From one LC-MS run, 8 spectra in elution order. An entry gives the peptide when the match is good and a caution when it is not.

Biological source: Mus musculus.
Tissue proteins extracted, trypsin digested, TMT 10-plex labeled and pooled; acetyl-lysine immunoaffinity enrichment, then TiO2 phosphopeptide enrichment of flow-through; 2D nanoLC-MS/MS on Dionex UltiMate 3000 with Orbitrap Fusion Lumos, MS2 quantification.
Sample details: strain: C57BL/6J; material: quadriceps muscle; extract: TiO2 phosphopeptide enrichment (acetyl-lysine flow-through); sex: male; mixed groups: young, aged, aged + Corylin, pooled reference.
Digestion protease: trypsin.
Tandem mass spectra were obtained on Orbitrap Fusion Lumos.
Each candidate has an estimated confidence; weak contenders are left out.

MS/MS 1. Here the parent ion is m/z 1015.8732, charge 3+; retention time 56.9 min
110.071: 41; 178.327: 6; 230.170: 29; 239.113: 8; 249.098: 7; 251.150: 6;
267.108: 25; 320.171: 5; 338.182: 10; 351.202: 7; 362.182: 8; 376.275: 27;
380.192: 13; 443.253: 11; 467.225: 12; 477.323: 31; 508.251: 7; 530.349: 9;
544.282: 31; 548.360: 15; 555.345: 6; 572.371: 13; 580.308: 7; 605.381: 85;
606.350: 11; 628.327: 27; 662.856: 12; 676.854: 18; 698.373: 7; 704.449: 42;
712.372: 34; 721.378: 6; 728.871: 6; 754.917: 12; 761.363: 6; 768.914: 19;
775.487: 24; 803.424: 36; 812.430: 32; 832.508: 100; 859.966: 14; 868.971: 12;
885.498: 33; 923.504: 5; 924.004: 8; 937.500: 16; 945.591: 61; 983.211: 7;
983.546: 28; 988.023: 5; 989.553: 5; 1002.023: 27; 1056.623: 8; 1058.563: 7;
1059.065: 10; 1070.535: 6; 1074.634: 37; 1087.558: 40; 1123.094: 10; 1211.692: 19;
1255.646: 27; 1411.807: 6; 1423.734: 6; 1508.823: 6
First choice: (+229.16)-SVRPTDS(+79.97)N(+0.98)VSPAISIHEIGAVGATK(+229.16), fairly confident, 90%
Modifications: a TMT 6/10/11-plex tag on the N-terminus, phosphorylation on S7, deamidation on N8 and a TMT 6/10/11-plex tag on K25
Assignments:
110.071: 41 (H immonium); 178.327: 6 (?); 230.170: 29 (cleaved tag); 239.113: 8 (internal-HE-CO); 249.098: 7 (internal-HE-H2O); 251.150: 6 (internal-IH);
267.108: 25 (internal-HE); 320.171: 5 (internal-SIH-H2O); 338.182: 10 (internal-SIH); 351.202: 7 (?); 362.182: 8 (internal-IHE-H2O); 376.275: 27 (y1);
380.192: 13 (internal-IHE); 443.253: 11 (b6(2+)); 467.225: 12 (internal-SIHE); 477.323: 31 (y2); 508.251: 7 (?); 530.349: 9 (y3-H2O);
544.282: 31 (?); 548.360: 15 (y3); 555.345: 6 (b3-NH3); 572.371: 13 (b3); 580.308: 7 (?); 605.381: 85 (y4);
606.350: 11 (y10(2+)); 628.327: 27 (b10-H3PO4(2+)); 662.856: 12 (?); 676.854: 18 (b11-H3PO4(2+)); 698.373: 7 (?); 704.449: 42 (y5);
712.372: 34 (b12-H3PO4(2+)); 721.378: 6 (?); 728.871: 6 (?); 754.917: 12 (?); 761.363: 6 (b12(2+)); 768.914: 19 (b13-H3PO4(2+));
775.487: 24 (y6); 803.424: 36 (?); 812.430: 32 (b14-H3PO4(2+)); 832.508: 100 (y7); 859.966: 14 (?); 868.971: 12 (b15-H3PO4(2+));
885.498: 33 (b6); 923.504: 5 (?); 924.004: 8 (?); 937.500: 16 (b16-H3PO4(2+)); 945.591: 61 (y8); 983.211: 7 (parent-H3PO4(3+));
983.546: 28 (?); 988.023: 5 (?); 989.553: 5 (?); 1002.023: 27 (b17-H3PO4(2+)); 1056.623: 8 (y9-H2O); 1058.563: 7 (b18-H3PO4(2+));
1059.065: 10 (b18-H3PO4(2+) iso1); 1070.535: 6 (?); 1074.634: 37 (y9); 1087.558: 40 (?); 1123.094: 10 (?); 1211.692: 19 (y10);
1255.646: 27 (b10-H3PO4); 1411.807: 6 (y12); 1423.734: 6 (b12-H3PO4); 1508.823: 6 (?)

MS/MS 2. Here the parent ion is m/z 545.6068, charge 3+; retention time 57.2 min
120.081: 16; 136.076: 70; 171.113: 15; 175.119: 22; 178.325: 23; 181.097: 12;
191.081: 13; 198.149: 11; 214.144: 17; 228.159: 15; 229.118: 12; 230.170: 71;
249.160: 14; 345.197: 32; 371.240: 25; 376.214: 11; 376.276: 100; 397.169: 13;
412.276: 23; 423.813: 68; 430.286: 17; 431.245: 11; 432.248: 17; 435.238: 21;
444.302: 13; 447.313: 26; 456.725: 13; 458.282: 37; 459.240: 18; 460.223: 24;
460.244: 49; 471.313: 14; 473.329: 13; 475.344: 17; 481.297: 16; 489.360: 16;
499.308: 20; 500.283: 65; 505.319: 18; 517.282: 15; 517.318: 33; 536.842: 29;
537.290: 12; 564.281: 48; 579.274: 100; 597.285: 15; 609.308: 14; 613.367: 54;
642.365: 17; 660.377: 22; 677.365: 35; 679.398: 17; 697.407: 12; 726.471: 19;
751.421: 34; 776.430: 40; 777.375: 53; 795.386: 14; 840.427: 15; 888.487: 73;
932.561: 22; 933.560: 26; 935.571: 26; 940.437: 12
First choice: (+229.16)-SLS(+79.97)PTYIELM(+15.99)R, tentative, 55%; (+229.16)-S(+79.97)LSPTYIELM(+15.99)R, tentative, 40%
Too few site-determining ions to place the modification firmly.
Assignments for the first candidate:
120.081: 16 (?); 136.076: 70 (Y immonium); 171.113: 15 (?); 175.119: 22 (y1); 178.325: 23 (?); 181.097: 12 (?);
191.081: 13 (?); 198.149: 11 (?); 214.144: 17 (?); 228.159: 15 (?); 229.118: 12 (?); 230.170: 71 (cleaved tag);
249.160: 14 (?); 345.197: 32 (?); 371.240: 25 (y3-CH4SO); 376.214: 11 (?); 376.276: 100 (?); 397.169: 13 (?);
412.276: 23 (b2-H2O); 423.813: 68 (?); 430.286: 17 (b2); 431.245: 11 (?); 432.248: 17 (?); 435.238: 21 (y3);
444.302: 13 (?); 447.313: 26 (?); 456.725: 13 (?); 458.282: 37 (?); 459.240: 18 (?); 460.223: 24 (?);
460.244: 49 (?); 471.313: 14 (?); 473.329: 13 (?); 475.344: 17 (?); 481.297: 16 (?); 489.360: 16 (?);
499.308: 20 (b3-H3PO4); 500.283: 65 (y4-CH4SO); 505.319: 18 (?); 517.282: 15 (?); 517.318: 33 (?); 536.842: 29 (?);
537.290: 12 (?); 564.281: 48 (y4); 579.274: 100 (b3-H2O); 597.285: 15 (b3); 609.308: 14 (?); 613.367: 54 (y5-CH4SO);
642.365: 17 (?); 660.377: 22 (?); 677.365: 35 (y5); 679.398: 17 (?); 697.407: 12 (b5-H3PO4); 726.471: 19 (?);
751.421: 34 (?); 776.430: 40 (y6-CH4SO); 777.375: 53 (b5-H2O); 795.386: 14 (b5); 840.427: 15 (y6); 888.487: 73 (?);
932.561: 22 (?); 933.560: 26 (?); 935.571: 26 (?); 940.437: 12 (b6-H2O)

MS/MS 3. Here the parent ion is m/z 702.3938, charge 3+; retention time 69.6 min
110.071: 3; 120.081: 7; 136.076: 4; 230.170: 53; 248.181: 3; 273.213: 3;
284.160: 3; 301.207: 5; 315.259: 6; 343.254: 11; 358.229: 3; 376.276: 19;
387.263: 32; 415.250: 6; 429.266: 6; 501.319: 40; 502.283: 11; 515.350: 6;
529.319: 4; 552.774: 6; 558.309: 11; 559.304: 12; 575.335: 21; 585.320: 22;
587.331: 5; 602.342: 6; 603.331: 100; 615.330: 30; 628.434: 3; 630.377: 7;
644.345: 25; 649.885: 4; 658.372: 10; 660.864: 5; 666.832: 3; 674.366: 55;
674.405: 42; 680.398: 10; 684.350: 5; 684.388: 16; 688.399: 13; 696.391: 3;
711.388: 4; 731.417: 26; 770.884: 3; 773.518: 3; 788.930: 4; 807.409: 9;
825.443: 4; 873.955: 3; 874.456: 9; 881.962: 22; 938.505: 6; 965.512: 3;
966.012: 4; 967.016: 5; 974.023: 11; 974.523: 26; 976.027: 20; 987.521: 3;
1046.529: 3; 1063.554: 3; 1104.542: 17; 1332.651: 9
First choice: (+229.16)-IGEDYIS(-18.01)DLDQLRK(+229.16), leaning, 70%; (+229.16)-IGEDYISD(-18.01)LDQLRK(+229.16), doubtful, 15%
Too few site-determining ions to place the modification firmly.
Assignments for the first candidate:
110.071: 3 (?); 120.081: 7 (?); 136.076: 4 (Y immonium); 230.170: 53 (cleaved tag); 248.181: 3 (?); 273.213: 3 (?);
284.160: 3 (?); 301.207: 5 (?); 315.259: 6 (a1); 343.254: 11 (b1); 358.229: 3 (?); 376.276: 19 (y1);
387.263: 32 (y4(2+)); 415.250: 6 (?); 429.266: 6 (?); 501.319: 40 (y6(2+)); 502.283: 11 (?); 515.350: 6 (y2-NH3);
529.319: 4 (b3); 552.774: 6 (?); 558.309: 11 (?); 559.304: 12 (?); 575.335: 21 (?); 585.320: 22 (?);
587.331: 5 (?); 602.342: 6 (?); 603.331: 100 (?); 615.330: 30 (?); 628.434: 3 (y3-NH3); 630.377: 7 (?);
644.345: 25 (b4); 649.885: 4 (y9(2+)); 658.372: 10 (?); 660.864: 5 (?); 666.832: 3 (?); 674.366: 55 (?);
674.405: 42 (?); 680.398: 10 (?); 684.350: 5 (?); 684.388: 16 (?); 688.399: 13 (?); 696.391: 3 (parent-H2O(3+));
711.388: 4 (?); 731.417: 26 (y10(2+)); 770.884: 3 (?); 773.518: 3 (y4); 788.930: 4 (y11(2+)); 807.409: 9 (b5);
825.443: 4 (?); 873.955: 3 (?); 874.456: 9 (?); 881.962: 22 (y13(2+)); 938.505: 6 (?); 965.512: 3 (?);
966.012: 4 (?); 967.016: 5 (?); 974.023: 11 (?); 974.523: 26 (?); 976.027: 20 (?); 987.521: 3 (?);
1046.529: 3 (?); 1063.554: 3 (?); 1104.542: 17 (b8); 1332.651: 9 (b10)

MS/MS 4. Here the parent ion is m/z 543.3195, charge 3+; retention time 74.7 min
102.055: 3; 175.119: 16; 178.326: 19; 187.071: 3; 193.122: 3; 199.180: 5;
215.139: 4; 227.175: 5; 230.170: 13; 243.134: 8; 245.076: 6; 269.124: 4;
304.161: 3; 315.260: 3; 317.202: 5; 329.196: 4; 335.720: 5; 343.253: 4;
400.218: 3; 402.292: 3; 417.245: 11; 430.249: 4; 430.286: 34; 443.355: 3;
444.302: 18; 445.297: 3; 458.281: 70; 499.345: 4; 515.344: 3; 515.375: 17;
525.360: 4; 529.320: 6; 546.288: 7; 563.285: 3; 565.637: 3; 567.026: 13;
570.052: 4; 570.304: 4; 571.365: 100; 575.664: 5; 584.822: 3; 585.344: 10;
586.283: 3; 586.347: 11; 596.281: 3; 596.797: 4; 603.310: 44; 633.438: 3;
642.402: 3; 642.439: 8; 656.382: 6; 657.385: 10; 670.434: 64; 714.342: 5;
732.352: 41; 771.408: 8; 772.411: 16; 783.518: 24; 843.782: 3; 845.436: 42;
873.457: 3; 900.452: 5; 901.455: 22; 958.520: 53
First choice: (+229.16)-K(+100.02)LVILEGELER, fairly confident, 90%
Modifications: a TMT 6/10/11-plex tag on the N-terminus and succinylation on K1; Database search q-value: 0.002
Assignments:
102.055: 3 (E immonium); 175.119: 16 (y1); 178.326: 19 (?); 187.071: 3 (internal-EG); 193.122: 3 (?); 199.180: 5 (internal-IL-CO);
215.139: 4 (internal-LE-CO); 227.175: 5 (internal-IL); 230.170: 13 (cleaved tag); 243.134: 8 (internal-LE); 245.076: 6 (?); 269.124: 4 (?);
304.161: 3 (y2); 315.260: 3 (?); 317.202: 5 (?); 329.196: 4 (?); 335.720: 5 (b3(2+)); 343.253: 4 (?);
400.218: 3 (y3-NH3); 402.292: 3 (?); 417.245: 11 (y3); 430.249: 4 (?); 430.286: 34 (a1); 443.355: 3 (?);
444.302: 18 (?); 445.297: 3 (?); 458.281: 70 (b1); 499.345: 4 (?); 515.344: 3 (?); 515.375: 17 (?);
525.360: 4 (?); 529.320: 6 (?); 546.288: 7 (y4); 563.285: 3 (?); 565.637: 3 (?); 567.026: 13 (?);
570.052: 4 (?); 570.304: 4 (?); 571.365: 100 (b2); 575.664: 5 (?); 584.822: 3 (?); 585.344: 10 (?);
586.283: 3 (y5-NH3); 586.347: 11 (?); 596.281: 3 (?); 596.797: 4 (?); 603.310: 44 (y5); 633.438: 3 (?);
642.402: 3 (?); 642.439: 8 (a3); 656.382: 6 (?); 657.385: 10 (?); 670.434: 64 (b3); 714.342: 5 (y6-H2O);
732.352: 41 (y6); 771.408: 8 (?); 772.411: 16 (?); 783.518: 24 (b4); 843.782: 3 (?); 845.436: 42 (y7);
873.457: 3 (?); 900.452: 5 (?); 901.455: 22 (?); 958.520: 53 (y8)

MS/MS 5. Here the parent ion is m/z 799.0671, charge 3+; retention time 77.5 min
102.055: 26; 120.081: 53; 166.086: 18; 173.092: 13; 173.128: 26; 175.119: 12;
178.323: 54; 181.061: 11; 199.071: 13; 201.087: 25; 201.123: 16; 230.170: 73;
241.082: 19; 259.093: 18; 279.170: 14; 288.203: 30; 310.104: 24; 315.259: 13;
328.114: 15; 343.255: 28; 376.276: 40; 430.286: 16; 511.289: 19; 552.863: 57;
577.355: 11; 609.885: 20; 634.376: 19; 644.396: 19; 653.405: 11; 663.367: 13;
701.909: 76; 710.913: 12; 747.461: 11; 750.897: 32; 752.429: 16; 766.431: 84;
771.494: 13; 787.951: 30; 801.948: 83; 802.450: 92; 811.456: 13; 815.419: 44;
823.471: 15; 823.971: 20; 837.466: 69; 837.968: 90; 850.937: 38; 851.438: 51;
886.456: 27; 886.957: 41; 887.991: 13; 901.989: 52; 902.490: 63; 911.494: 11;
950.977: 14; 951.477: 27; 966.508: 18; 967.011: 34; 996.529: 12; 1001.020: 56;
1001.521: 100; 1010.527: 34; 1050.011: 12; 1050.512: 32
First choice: (+229.16)-LSFGIK(+229.16)GGS(+79.97)DEAAEESLF, confident, 99%
Modifications: a TMT 6/10/11-plex tag on the N-terminus, a TMT 6/10/11-plex tag on K6 and phosphorylation on S9; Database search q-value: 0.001; Specificity: one end was not made by the enzyme
Assignments:
102.055: 26 (E immonium); 120.081: 53 (F immonium); 166.086: 18 (y1); 173.092: 13 (internal-EA-CO); 173.128: 26 (internal-SL-CO); 175.119: 12 (?);
178.323: 54 (?); 181.061: 11 (?); 199.071: 13 (?); 201.087: 25 (internal-EA); 201.123: 16 (internal-SL); 230.170: 73 (cleaved tag);
241.082: 19 (internal-EE-H2O); 259.093: 18 (internal-EE); 279.170: 14 (y2); 288.203: 30 (?); 310.104: 24 (?); 315.259: 13 (a1);
328.114: 15 (?); 343.255: 28 (b1); 376.276: 40 (?); 430.286: 16 (b2); 511.289: 19 (?); 552.863: 57 (b6(2+));
577.355: 11 (b3); 609.885: 20 (b8(2+)); 634.376: 19 (b4); 644.396: 19 (b9-H3PO4(2+)); 653.405: 11 (?); 663.367: 13 (?);
701.909: 76 (b10-H3PO4(2+)); 710.913: 12 (?); 747.461: 11 (b5); 750.897: 32 (b10(2+)); 752.429: 16 (?); 766.431: 84 (b11-H3PO4(2+));
771.494: 13 (?); 787.951: 30 (?); 801.948: 83 (b12-H3PO4(2+)); 802.450: 92 (b12-H3PO4(2+) iso1); 811.456: 13 (?); 815.419: 44 (b11(2+));
823.471: 15 (?); 823.971: 20 (?); 837.466: 69 (b13-H3PO4(2+)); 837.968: 90 (b13-H3PO4(2+) iso1); 850.937: 38 (b12(2+)); 851.438: 51 (b12(2+) iso1);
886.456: 27 (b13(2+)); 886.957: 41 (b13(2+) iso1); 887.991: 13 (?); 901.989: 52 (b14-H3PO4(2+)); 902.490: 63 (b14-H3PO4(2+) iso1); 911.494: 11 (?);
950.977: 14 (b14(2+)); 951.477: 27 (b14(2+) iso1); 966.508: 18 (b15-H3PO4(2+)); 967.011: 34 (b15-H3PO4(2+) iso1); 996.529: 12 (?); 1001.020: 56 (?);
1001.521: 100 (?); 1010.527: 34 (?); 1050.011: 12 (b16-H2O(2+)); 1050.512: 32 (?)

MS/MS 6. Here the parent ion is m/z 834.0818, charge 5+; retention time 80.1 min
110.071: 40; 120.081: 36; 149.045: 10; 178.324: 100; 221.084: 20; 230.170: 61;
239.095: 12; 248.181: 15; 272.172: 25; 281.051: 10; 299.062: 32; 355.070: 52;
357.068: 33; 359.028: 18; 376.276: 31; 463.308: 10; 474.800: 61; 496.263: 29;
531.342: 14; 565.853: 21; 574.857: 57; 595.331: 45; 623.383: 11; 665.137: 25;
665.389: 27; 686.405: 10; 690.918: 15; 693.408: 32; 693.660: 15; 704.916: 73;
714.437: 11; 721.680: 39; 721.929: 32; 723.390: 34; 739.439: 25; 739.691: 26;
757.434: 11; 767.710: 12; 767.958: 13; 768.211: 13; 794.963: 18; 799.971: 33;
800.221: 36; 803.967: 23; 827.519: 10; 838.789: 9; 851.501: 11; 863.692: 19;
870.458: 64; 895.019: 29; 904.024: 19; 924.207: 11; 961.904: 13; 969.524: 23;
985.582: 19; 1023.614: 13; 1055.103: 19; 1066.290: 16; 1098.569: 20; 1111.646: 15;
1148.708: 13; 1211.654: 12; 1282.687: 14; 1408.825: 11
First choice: (+229.16)-FK(+229.16)VDLSPYPTISHINK(+229.16)ELLALEVFQVSHPR picked at isotope +1, confident, 99%
Modifications: a TMT 6/10/11-plex tag on the N-terminus, a TMT 6/10/11-plex tag on K2 and a TMT 6/10/11-plex tag on K16; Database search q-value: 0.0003
Assignments:
110.071: 40 (H immonium); 120.081: 36 (F immonium); 149.045: 10 (?); 178.324: 100 (?); 221.084: 20 (?); 230.170: 61 (cleaved tag);
239.095: 12 (?); 248.181: 15 (?); 272.172: 25 (y2); 281.051: 10 (?); 299.062: 32 (?); 355.070: 52 (?);
357.068: 33 (?); 359.028: 18 (?); 376.276: 31 (?); 463.308: 10 (?); 474.800: 61 (b4(2+)); 496.263: 29 (y4);
531.342: 14 (b5(2+)); 565.853: 21 (b6-H2O(2+)); 574.857: 57 (b6(2+)); 595.331: 45 (y5); 623.383: 11 (b7(2+)); 665.137: 25 (?);
665.389: 27 (?); 686.405: 10 (b14(3+)); 690.918: 15 (?); 693.408: 32 (?); 693.660: 15 (?); 704.916: 73 (b8(2+));
714.437: 11 (internal-INK(+229.16)E); 721.680: 39 (?); 721.929: 32 (?); 723.390: 34 (y6); 739.439: 25 (?); 739.691: 26 (?);
757.434: 11 (?); 767.710: 12 (?); 767.958: 13 (?); 768.211: 13 (?); 794.963: 18 (b10-H2O(2+)); 799.971: 33 (?);
800.221: 36 (?); 803.967: 23 (b10(2+)); 827.519: 10 (?); 838.789: 9 (?); 851.501: 11 (b11-H2O(2+)); 863.692: 19 (?);
870.458: 64 (y7); 895.019: 29 (b12-H2O(2+)); 904.024: 19 (b12(2+)); 924.207: 11 (b18(3+)); 961.904: 13 (b19(3+)); 969.524: 23 (y8);
985.582: 19 (b20(3+)); 1023.614: 13 (?); 1055.103: 19 (y16(2+)); 1066.290: 16 (b22(3+)); 1098.569: 20 (y9); 1111.646: 15 (y17(2+));
1148.708: 13 (b6); 1211.654: 12 (y10); 1282.687: 14 (y11); 1408.825: 11 (b8)

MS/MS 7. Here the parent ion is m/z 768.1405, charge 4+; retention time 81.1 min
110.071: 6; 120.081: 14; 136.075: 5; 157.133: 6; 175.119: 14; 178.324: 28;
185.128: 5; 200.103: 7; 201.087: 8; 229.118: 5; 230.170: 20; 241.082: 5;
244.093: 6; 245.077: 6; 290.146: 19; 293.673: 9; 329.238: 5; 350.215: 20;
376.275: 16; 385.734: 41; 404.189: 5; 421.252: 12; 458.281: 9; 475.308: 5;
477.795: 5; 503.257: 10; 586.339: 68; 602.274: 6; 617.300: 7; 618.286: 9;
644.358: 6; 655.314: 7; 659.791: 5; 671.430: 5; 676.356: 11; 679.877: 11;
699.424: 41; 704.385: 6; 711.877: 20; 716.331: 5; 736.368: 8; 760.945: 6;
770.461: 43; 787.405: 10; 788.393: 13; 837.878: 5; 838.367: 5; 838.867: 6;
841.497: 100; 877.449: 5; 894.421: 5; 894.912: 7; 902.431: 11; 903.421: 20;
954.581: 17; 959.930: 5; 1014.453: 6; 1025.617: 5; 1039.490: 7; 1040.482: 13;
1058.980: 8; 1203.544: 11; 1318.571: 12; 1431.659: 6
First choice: (+229.16)-VEQIAAIAQELNELDYHDAVN(+0.98)VNDR, fairly confident, 95%
Modifications: a TMT 6/10/11-plex tag on the N-terminus and deamidation on N21; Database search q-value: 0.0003
Assignments:
110.071: 6 (H immonium); 120.081: 14 (?); 136.075: 5 (Y immonium); 157.133: 6 (internal-IA-CO); 175.119: 14 (y1); 178.324: 28 (?);
185.128: 5 (internal-IA); 200.103: 7 (internal-AQ); 201.087: 8 (?); 229.118: 5 (internal-LD); 230.170: 20 (cleaved tag); 241.082: 5 (?);
244.093: 6 (internal-NE); 245.077: 6 (?); 290.146: 19 (y2); 293.673: 9 (?); 329.238: 5 (b1); 350.215: 20 (?);
376.275: 16 (?); 385.734: 41 (?); 404.189: 5 (y3); 421.252: 12 (?); 458.281: 9 (b2); 475.308: 5 (?);
477.795: 5 (?); 503.257: 10 (y4); 586.339: 68 (b3); 602.274: 6 (y10(2+)); 617.300: 7 (?); 618.286: 9 (y5);
644.358: 6 (?); 655.314: 7 (?); 659.791: 5 (y11(2+)); 671.430: 5 (a4); 676.356: 11 (?); 679.877: 11 (?);
699.424: 41 (b4); 704.385: 6 (?); 711.877: 20 (?); 716.331: 5 (y12(2+)); 736.368: 8 (?); 760.945: 6 (?);
770.461: 43 (b5); 787.405: 10 (?); 788.393: 13 (y7); 837.878: 5 (y14(2+)); 838.367: 5 (?); 838.867: 6 (?);
841.497: 100 (b6); 877.449: 5 (?); 894.421: 5 (y15(2+)); 894.912: 7 (?); 902.431: 11 (?); 903.421: 20 (y8);
954.581: 17 (b7); 959.930: 5 (?); 1014.453: 6 (y17-NH3(2+)); 1025.617: 5 (b8); 1039.490: 7 (?); 1040.482: 13 (y9);
1058.980: 8 (?); 1203.544: 11 (y10); 1318.571: 12 (y11); 1431.659: 6 (y12)

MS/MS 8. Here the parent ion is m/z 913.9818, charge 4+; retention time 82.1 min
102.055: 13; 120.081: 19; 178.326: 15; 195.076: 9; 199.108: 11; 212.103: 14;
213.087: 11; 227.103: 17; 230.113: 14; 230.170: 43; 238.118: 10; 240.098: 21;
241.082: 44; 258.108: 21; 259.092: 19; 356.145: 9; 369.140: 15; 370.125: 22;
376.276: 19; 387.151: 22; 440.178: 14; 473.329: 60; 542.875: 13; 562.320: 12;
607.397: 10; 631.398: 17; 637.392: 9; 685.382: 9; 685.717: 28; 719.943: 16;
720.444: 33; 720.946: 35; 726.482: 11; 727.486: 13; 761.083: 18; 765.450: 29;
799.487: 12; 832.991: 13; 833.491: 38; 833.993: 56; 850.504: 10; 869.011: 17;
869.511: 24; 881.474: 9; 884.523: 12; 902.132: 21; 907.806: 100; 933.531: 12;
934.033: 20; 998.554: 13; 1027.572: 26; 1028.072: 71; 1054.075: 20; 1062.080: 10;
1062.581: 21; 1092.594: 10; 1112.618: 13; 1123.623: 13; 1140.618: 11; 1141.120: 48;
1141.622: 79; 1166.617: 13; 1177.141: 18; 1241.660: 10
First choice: (+229.16)-FLFAGFPGTFSLQDK(+229.16)ESVPSAS(+79.97)PAGTPK(+229.16) picked at isotope +2, tentative, 60%; (+229.16)-FLFAGFPGTFSLQDK(+229.16)ESVPS(+79.97)ASPAGTPK(+229.16) picked at isotope +2, doubtful, 15%
Too few site-determining ions to place the modification firmly.
Assignments for the first candidate:
102.055: 13 (E immonium); 120.081: 19 (F immonium); 178.326: 15 (?); 195.076: 9 (?); 199.108: 11 (?); 212.103: 14 (?);
213.087: 11 (?); 227.103: 17 (?); 230.113: 14 (?); 230.170: 43 (cleaved tag); 238.118: 10 (?); 240.098: 21 (?);
241.082: 44 (?); 258.108: 21 (?); 259.092: 19 (?); 356.145: 9 (?); 369.140: 15 (?); 370.125: 22 (?);
376.276: 19 (y1); 387.151: 22 (?); 440.178: 14 (?); 473.329: 60 (y2); 542.875: 13 (?); 562.320: 12 (y10-H3PO4(2+));
607.397: 10 (?); 631.398: 17 (y4); 637.392: 9 (b3); 685.382: 9 (?); 685.717: 28 (?); 719.943: 16 (?);
720.444: 33 (?); 720.946: 35 (?); 726.482: 11 (?); 727.486: 13 (?); 761.083: 18 (?); 765.450: 29 (b5);
799.487: 12 (y6); 832.991: 13 (?); 833.491: 38 (?); 833.993: 56 (?); 850.504: 10 (?); 869.011: 17 (?);
869.511: 24 (?); 881.474: 9 (?); 884.523: 12 (?); 902.132: 21 (?); 907.806: 100 (?); 933.531: 12 (?);
934.033: 20 (?); 998.554: 13 (?); 1027.572: 26 (?); 1028.072: 71 (?); 1054.075: 20 (?); 1062.080: 10 (?);
1062.581: 21 (?); 1092.594: 10 (?); 1112.618: 13 (?); 1123.623: 13 (y10-H3PO4); 1140.618: 11 (?); 1141.120: 48 (?);
1141.622: 79 (?); 1166.617: 13 (?); 1177.141: 18 (?); 1241.660: 10 (?)